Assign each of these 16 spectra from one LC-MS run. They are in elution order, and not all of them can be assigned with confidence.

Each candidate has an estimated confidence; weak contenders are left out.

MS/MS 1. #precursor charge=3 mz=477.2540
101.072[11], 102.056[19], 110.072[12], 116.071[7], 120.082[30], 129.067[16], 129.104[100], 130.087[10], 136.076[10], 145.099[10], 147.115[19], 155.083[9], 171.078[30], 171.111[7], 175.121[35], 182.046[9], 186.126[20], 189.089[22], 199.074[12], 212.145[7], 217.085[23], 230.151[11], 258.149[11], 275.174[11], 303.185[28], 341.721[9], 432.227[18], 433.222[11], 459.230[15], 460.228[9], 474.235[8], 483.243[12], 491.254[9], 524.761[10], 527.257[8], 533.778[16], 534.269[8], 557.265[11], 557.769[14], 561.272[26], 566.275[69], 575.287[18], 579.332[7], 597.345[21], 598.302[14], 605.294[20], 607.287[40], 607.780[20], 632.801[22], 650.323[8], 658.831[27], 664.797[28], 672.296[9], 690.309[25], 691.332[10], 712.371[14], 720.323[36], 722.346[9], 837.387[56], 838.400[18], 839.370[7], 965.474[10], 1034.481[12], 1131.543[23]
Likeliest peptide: IGKPGGSLDNSEQK - secure, 99%
Molecular formula: C59H100N18O23
Monoisotopic mass: 1428.7209 Da
Precursor error: +13.5 ppm
Intensity explained: 37%
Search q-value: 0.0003
Fragment ions: y1 +K (147.115); y2 +Q (275.174); y4 +SE (491.254); y5 +N (605.294); y6 +D (720.323); y10 (1034.481); y11 +P (1131.543); y11²⁺ (566.275); y13²⁺ +GK (658.831); b2 +IG (171.111); b7 (597.345); y1-H2O (129.104); y1-NH3 (130.087); y2-NH3 (258.149); y11-H2O²⁺ (557.265); y11-NH3²⁺ (557.769); y13-NH3²⁺ (650.323); b7-H2O (579.332); imm. Q (101.072); imm. E (102.056)

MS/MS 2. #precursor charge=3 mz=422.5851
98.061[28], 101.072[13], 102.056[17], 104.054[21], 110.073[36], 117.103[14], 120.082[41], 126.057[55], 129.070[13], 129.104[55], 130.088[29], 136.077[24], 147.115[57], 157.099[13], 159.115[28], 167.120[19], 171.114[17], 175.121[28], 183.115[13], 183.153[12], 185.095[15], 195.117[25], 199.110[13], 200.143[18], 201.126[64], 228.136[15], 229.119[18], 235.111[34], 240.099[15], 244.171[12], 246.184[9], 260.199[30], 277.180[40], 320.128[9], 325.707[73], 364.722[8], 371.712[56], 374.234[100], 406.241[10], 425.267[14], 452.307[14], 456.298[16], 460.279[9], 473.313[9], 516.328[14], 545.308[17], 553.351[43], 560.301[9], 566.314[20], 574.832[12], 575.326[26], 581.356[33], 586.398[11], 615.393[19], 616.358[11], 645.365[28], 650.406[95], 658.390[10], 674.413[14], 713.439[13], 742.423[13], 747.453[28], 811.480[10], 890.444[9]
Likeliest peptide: VQNIHTLAELK - secure, 99%
Molecular formula: C56H96N16O17
Monoisotopic mass: 1264.7139 Da
Precursor error: +15.4 ppm
Intensity explained: 22%
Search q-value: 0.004
Fragment ions: y1 +K (147.115); y2 +L (260.199); y4 +AE (460.279); y6 +TL (674.413); y7 +H (811.480); y7²⁺ (406.241); b2 +VQ (228.136); y1-H2O (129.104); y1-NH3 (130.088); y10-H2O²⁺ (574.832); y10-NH3²⁺ (575.326); a2 (200.143); imm. Q (101.072); imm. E (102.056); imm. H (110.073)

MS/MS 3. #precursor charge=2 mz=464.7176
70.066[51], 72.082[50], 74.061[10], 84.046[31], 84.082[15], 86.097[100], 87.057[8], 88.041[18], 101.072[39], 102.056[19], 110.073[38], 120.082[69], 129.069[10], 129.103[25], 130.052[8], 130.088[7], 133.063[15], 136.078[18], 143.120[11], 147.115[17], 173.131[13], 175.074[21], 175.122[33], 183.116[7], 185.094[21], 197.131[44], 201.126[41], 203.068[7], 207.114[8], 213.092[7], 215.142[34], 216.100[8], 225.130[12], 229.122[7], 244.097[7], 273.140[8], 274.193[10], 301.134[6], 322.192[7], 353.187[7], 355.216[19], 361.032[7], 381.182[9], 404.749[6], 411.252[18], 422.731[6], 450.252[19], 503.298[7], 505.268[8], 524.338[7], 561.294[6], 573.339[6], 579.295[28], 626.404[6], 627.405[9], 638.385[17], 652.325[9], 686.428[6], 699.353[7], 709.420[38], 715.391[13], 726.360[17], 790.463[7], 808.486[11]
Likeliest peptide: DSFEQFR - favoured, 80%
Fragment ions: y1 +R (175.122); y2 +F (322.192); y3 +Q (450.252); y4 +E (579.295); y5 +F (726.360); b2 +DS (203.068); a1 (88.041); a2 (175.074); imm. E-H2O (84.046); imm. Q (101.072); imm. E (102.056); imm. F (120.082)

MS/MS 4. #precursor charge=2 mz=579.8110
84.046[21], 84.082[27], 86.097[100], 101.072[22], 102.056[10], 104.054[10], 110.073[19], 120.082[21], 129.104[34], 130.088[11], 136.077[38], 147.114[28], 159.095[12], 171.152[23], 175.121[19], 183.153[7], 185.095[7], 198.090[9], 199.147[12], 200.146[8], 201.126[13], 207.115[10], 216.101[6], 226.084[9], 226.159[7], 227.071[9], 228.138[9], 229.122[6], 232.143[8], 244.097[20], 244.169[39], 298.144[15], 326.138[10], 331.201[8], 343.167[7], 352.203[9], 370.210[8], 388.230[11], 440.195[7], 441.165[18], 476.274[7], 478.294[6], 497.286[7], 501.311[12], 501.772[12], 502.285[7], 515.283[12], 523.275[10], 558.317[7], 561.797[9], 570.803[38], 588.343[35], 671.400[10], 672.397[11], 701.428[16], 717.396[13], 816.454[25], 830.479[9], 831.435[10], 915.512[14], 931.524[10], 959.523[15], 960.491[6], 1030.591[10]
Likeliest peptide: QDVDLSLGSPK - secure, 99%
Molecular formula: C49H83N13O19
Monoisotopic mass: 1157.5928 Da
Precursor error: +12.6 ppm
Intensity explained: 57%
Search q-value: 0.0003
Fragment ions: y1 +K (147.114); y2 +P (244.169); y3 +S (331.201); y4 +G (388.230); y5 +L (501.311); y6 +S (588.343); y7 +L (701.428); y8 +D (816.454); y9 +V (915.512); b2 +QD (244.097); b3 +V (343.167); y1-H2O (129.104); y1-NH3 (130.088); y2-H2O (226.159); y4-H2O (370.210); b2-H2O (226.084); b2-NH3 (227.071); b3-NH3 (326.138); b4-NH3 (441.165); a1 (101.072); a2 (216.101); parent-H2O²⁺ (570.803); internal SP (185.095); internal LS (201.126); internal DL (229.122); imm. Q-NH3 (84.046); imm. K-NH3 (84.082); imm. L/I (86.097)

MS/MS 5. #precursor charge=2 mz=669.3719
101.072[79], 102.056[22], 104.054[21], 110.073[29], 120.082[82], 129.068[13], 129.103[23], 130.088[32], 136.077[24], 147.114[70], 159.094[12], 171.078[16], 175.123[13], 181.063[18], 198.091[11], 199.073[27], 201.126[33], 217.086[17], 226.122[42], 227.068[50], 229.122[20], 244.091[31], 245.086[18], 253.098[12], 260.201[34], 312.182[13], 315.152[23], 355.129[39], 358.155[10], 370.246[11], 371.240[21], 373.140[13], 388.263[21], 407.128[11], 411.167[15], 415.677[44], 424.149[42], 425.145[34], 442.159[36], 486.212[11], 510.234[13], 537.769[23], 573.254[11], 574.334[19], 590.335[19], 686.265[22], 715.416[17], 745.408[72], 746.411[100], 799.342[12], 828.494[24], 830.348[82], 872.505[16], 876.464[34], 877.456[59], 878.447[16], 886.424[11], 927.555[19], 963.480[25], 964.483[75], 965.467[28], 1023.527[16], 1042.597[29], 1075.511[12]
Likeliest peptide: SAHDVILEGAGLR - probable, 85%
Molecular formula: C57H96N18O19
Monoisotopic mass: 1336.7099 Da
Precursor error: +14.4 ppm
Intensity explained: 11%
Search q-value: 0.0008
Fragment ions: y1 +R (175.123); y7 (715.416); y8 +I (828.494); y9 +V (927.555); y10 +D (1042.597); y11²⁺ +H (590.335); b4 (411.167); b5 +V (510.234); imm. E (102.056); imm. H (110.073)

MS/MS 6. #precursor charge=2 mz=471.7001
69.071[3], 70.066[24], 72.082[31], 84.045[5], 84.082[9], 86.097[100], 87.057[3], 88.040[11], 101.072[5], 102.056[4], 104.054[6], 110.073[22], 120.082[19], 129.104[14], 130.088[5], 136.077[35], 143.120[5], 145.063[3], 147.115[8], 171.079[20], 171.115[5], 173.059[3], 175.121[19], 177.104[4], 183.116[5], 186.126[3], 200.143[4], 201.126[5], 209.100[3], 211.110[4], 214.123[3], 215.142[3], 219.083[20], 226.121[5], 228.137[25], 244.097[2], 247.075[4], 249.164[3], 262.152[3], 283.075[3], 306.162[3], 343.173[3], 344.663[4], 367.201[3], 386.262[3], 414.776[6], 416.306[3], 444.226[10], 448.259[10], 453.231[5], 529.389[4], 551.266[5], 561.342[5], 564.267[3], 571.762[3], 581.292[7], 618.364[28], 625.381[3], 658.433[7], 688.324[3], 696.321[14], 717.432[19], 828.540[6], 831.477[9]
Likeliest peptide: DMDQFMR - probable, 85%
Molecular formula: C38H59N11O13S2
Monoisotopic mass: 941.3735 Da
Precursor error: +12.9 ppm
Intensity explained: 19%
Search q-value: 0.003
Fragment ions: y1 +R (175.121); y2 +M (306.162); y3 +F (453.231); y4 +Q (581.292); y5 +D (696.321); b2 +DM (247.075); y4-NH3 (564.267); a1 (88.040); a2 (219.083); imm. Q-NH3 (84.045); imm. Q (101.072); imm. M (104.054); imm. F (120.082)

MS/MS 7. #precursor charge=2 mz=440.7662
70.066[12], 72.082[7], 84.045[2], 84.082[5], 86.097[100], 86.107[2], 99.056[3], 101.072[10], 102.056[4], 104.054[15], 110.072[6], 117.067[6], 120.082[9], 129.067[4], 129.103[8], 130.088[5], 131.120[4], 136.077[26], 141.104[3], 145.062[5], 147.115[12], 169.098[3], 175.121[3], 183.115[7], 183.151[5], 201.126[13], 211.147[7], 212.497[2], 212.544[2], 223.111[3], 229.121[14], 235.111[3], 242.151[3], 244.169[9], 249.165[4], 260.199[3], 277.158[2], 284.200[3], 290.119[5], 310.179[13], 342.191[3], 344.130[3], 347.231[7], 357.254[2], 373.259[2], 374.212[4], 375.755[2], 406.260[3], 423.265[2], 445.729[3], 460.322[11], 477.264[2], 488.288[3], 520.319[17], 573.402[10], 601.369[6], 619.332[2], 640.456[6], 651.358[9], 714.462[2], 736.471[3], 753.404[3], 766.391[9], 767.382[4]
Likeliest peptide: GSYLISIK - secure, 99%
Molecular formula: C41H69N9O12
Monoisotopic mass: 879.5066 Da
Precursor error: +12.8 ppm
Intensity explained: 50%
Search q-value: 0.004
Fragment ions: y1 +K (147.115); y2 +I (260.199); y3 +S (347.231); y4 +I (460.322); y5 +L (573.402); y6 +Y (736.471); b2 +GS (145.062); y1-H2O (129.103); y1-NH3 (130.088); b3-H2O (290.119); a2 (117.067); internal IS-H2O (183.115); internal IS (201.126); internal YL-CO (249.165); internal YL (277.158); imm. K-NH3 (84.082); imm. L/I (86.097); imm. Y (136.077)

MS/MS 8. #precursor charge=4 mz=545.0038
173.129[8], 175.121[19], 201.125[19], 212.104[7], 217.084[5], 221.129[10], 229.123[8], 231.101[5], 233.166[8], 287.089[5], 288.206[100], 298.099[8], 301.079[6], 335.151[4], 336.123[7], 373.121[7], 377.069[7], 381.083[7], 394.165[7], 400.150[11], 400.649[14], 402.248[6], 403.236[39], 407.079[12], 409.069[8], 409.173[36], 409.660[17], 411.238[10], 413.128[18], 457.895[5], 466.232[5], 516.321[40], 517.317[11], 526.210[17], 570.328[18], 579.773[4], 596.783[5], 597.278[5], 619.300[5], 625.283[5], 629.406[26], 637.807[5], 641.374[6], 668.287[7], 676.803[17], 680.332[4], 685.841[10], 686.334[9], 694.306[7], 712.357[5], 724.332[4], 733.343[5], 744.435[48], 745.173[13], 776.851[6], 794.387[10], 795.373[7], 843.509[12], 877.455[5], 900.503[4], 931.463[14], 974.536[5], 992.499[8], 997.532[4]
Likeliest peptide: C(+57.02)HDLVSLC(+57.02)NFHNYDNLR - secure, 99%
Molecular formula: C92H137N29O29S2
Monoisotopic mass: 2175.9578 Da
Precursor error: +13.0 ppm
Intensity explained: 31%
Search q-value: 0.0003
Fragment ions: y1 +R (175.121); y2 +L (288.206); y3 +N (402.248); y5 +YD (680.332); y6 +N (794.387); y7²⁺ +H (466.232); y9²⁺ +NF (596.783); y10²⁺ +C(+57.02) (676.803); y11²⁺ +L (733.343); y12²⁺ +S (776.851); b2 +C(+57.02)H (298.099); b3 +D (413.128); b4 +L (526.210); b5 +V (625.283); b16³⁺ (668.287); y11-H2O²⁺ (724.332); b6-H2O (694.306)

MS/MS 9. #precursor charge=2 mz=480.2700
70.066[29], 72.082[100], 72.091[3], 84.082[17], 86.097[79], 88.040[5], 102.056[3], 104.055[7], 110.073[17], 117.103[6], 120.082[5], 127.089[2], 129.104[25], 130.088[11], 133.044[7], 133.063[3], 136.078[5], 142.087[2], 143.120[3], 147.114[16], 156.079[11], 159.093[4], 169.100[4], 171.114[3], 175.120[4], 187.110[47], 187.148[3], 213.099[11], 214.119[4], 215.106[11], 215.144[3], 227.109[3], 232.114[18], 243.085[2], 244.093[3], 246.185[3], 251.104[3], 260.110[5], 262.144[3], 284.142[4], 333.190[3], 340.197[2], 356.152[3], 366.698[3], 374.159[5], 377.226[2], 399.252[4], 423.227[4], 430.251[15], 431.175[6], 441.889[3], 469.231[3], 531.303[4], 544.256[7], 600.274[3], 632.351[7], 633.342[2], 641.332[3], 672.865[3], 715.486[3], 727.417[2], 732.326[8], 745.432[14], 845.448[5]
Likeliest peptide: DVLTTPWK - secure, 99%
Molecular formula: C45H70N10O13
Monoisotopic mass: 958.5124 Da
Precursor error: +13.6 ppm
Intensity explained: 65%
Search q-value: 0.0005
Fragment ions: y1 +K (147.114); y2 +W (333.190); y3 +P (430.251); y4 +T (531.303); y5 +T (632.351); y6 +L (745.432); b2 +DV (215.106); y1-H2O (129.104); y1-NH3 (130.088); y6-H2O (727.417); a1 (88.040); a2 (187.110); internal LT-CO (187.148); internal LT (215.144); internal PW (284.142); imm. P (70.066); imm. V (72.082); imm. K-NH3 (84.082); imm. L/I (86.097); imm. W (159.093)

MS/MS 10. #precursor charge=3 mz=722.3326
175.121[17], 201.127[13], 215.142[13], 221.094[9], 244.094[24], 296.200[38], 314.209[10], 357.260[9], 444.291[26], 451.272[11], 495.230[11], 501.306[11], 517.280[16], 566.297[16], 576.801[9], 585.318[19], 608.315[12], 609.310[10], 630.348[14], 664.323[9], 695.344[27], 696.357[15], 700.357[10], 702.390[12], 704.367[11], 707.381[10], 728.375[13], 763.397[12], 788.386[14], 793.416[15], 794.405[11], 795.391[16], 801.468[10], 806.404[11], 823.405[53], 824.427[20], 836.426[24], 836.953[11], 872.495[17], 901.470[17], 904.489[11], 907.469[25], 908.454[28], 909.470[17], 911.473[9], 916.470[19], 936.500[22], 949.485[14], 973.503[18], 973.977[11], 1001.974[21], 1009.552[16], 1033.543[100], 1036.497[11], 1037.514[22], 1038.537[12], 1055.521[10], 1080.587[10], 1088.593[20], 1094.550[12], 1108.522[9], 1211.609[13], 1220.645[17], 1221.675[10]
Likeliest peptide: FAC(+57.02)FDEEATGTIQEDYLR - probable, 90%
Molecular formula: C94H137N23O34S
Monoisotopic mass: 2163.9419 Da
Precursor error: +15.7 ppm
Intensity explained: 15%
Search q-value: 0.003
Fragment ions: y1 +R (175.121); y3 +YL (451.272); y4 +D (566.297); y5 +E (695.344); y6 +Q (823.405); y7 +I (936.500); y9 +GT (1094.550)

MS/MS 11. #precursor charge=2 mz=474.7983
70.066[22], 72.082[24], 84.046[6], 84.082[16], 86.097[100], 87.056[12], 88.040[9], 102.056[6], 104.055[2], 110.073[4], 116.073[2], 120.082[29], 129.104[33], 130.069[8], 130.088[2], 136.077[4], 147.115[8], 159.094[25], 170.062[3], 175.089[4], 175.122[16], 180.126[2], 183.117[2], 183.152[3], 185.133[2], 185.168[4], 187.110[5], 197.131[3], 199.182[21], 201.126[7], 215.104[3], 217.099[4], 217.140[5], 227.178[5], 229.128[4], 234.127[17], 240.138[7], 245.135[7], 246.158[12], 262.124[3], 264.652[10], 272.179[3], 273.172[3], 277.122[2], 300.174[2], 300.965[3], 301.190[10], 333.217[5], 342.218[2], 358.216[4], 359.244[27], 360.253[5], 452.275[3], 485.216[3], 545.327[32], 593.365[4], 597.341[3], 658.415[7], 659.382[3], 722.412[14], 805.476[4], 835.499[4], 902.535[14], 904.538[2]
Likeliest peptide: LLEFLSVK - favoured, 75%
Fragment ions: y1 +K (147.115); y3 +SV (333.217); y5 +FL (593.365); y6 +E (722.412); y7 +L (835.499); b2 +LL (227.178); y1-H2O (129.104); y1-NH3 (130.088); a2 (199.182); imm. V (72.082); imm. E-H2O (84.046); imm. K-NH3 (84.082); imm. L/I (86.097); imm. E (102.056); imm. F (120.082)

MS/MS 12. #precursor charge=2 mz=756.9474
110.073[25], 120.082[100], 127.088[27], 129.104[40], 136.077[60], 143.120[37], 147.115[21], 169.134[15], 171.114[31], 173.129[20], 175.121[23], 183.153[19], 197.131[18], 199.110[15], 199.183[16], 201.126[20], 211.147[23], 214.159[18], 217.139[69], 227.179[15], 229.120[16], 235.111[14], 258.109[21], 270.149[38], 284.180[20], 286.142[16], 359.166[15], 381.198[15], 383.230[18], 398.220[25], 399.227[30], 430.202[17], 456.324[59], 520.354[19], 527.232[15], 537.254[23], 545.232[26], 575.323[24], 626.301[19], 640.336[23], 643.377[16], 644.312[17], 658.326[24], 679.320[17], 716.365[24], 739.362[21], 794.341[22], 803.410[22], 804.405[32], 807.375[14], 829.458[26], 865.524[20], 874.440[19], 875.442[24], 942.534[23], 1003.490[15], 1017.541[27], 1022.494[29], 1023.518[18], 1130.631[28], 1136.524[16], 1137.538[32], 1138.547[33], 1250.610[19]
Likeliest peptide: TPAILESLISINNK - uncertain, 40%
Fragment ions: y1 +K (147.115); y5 (575.323); y9 (1017.541); y10 +L (1130.631); b2 +TP (199.110); b3 +A (270.149); b4 +I (383.230); y1-H2O (129.104); a2 (171.114)

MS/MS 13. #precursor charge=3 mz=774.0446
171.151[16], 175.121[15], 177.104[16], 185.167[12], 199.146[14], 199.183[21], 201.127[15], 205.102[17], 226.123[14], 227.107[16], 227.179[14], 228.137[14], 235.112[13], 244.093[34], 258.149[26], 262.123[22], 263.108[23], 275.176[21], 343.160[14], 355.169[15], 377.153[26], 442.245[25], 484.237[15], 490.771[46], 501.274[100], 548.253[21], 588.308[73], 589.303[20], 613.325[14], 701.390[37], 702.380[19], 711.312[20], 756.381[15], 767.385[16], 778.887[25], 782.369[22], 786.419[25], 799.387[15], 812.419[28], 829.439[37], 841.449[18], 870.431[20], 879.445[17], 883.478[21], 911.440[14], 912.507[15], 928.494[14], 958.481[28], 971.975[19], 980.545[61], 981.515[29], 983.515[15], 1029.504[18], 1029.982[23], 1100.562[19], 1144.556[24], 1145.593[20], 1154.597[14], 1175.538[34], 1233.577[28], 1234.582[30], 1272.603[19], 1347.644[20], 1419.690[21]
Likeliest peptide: GGFDWSLHFQWEQLSPEQK isolated at M+1 - secure, 99%
Molecular formula: C108H147N27O31
Monoisotopic mass: 2318.0756 Da
Intensity explained: 40%
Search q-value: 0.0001
Fragment ions: y2 +QK (275.176); y4 +PE (501.274); y5 +S (588.308); y6 +L (701.390); y7 +Q (829.439); y8 +E (958.481); y9 +W (1144.556); y10 +Q (1272.603); y11 +F (1419.690); y12²⁺ +H (778.887); y15²⁺ +WSL (971.975); y16²⁺ +D (1029.504); b3 +GGF (262.123); b4 +D (377.153); b10 (1175.538); y2-NH3 (258.149); y4-NH3 (484.237); y7-NH3 (812.419); y14-NH3²⁺ (870.431)

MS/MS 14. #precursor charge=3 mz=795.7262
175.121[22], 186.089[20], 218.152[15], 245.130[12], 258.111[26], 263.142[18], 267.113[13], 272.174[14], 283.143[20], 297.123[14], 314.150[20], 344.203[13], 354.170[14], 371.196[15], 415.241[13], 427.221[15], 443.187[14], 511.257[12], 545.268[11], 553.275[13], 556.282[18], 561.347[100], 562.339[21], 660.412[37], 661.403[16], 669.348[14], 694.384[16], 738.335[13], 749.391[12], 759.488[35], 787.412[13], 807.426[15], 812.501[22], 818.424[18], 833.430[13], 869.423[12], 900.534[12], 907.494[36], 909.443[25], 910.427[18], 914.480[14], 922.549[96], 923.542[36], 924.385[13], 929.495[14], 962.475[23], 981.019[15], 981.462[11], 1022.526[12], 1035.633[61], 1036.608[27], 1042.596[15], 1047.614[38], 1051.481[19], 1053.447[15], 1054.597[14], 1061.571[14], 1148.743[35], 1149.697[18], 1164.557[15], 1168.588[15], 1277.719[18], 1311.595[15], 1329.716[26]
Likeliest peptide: EHQGIFTFLC(+57.02)EIC(+57.02)FDSKPR isolated at M+1 - uncertain, 55%
Fragment ions: y1 +R (175.121); y2 +P (272.174); y6 (749.391); y7 +C(+57.02) (909.443); y8 +I (1022.526); y10 +C(+57.02)E (1311.595); y14²⁺ (910.427); b2 +EH (267.113); b5²⁺ +QGI (283.143)

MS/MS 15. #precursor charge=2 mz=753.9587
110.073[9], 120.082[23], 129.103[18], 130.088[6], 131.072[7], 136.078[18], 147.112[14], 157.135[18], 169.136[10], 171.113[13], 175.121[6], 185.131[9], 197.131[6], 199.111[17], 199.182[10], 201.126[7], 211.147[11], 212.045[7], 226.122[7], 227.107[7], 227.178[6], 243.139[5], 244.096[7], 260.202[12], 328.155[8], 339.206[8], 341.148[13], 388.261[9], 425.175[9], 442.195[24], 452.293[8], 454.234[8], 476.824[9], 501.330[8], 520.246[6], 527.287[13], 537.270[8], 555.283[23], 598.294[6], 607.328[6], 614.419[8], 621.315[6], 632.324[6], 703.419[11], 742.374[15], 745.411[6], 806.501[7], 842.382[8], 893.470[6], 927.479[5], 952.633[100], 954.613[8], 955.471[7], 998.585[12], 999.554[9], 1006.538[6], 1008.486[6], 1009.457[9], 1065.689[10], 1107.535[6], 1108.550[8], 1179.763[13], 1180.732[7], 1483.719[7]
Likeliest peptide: TPENLPQILLQLK - secure, 99%
Molecular formula: C69H119N17O20
Monoisotopic mass: 1505.8817 Da
Precursor error: +14.0 ppm
Intensity explained: 46%
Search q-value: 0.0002
Fragment ions: y1 +K (147.112); y3 +QL (388.261); y4 +L (501.330); y5 +L (614.419); y8 +PQI (952.633); y9 +L (1065.689); y10 +N (1179.763); y12²⁺ +PE (703.419); b2 +TP (199.111); b3 +E (328.155); b4 +N (442.195); b5 +L (555.283); b8 +PQI (893.470); b9 +L (1006.538); y1-H2O (129.103); y1-NH3 (130.088); b4-NH3 (425.175); b5-H2O (537.270); a2 (171.113); internal PEN (341.148)

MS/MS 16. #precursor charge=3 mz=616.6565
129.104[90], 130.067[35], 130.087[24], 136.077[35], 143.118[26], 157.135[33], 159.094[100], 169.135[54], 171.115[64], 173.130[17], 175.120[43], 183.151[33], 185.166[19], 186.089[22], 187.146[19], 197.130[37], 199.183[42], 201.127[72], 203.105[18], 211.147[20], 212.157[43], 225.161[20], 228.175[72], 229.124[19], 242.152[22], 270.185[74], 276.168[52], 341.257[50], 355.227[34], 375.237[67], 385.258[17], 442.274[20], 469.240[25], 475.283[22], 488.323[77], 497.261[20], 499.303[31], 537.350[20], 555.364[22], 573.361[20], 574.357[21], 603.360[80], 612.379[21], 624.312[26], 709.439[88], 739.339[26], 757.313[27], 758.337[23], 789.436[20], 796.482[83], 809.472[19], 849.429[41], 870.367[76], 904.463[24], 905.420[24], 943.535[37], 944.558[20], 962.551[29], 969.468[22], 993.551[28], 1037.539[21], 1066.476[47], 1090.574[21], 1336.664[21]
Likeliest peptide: TENDIANFFSPLNPIR - secure, 99%
Molecular formula: C83H126N22O26
Monoisotopic mass: 1846.9214 Da
Precursor error: +14.2 ppm
Intensity explained: 18%
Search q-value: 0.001
Fragment ions: y1 +R (175.120); y3 +PI (385.258); y4 +N (499.303); y5 +L (612.379); y6 +P (709.439); y6²⁺ (355.227); y7 +S (796.482); y8 +F (943.535); b7 (758.337); b8 +F (905.420); a2 (203.105)

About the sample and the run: Sampled organism(s): Homo sapiens. The enzyme used for digestion was trypsin. Peptides were fragmented with HCD and the spectra were recorded on Q Exactive.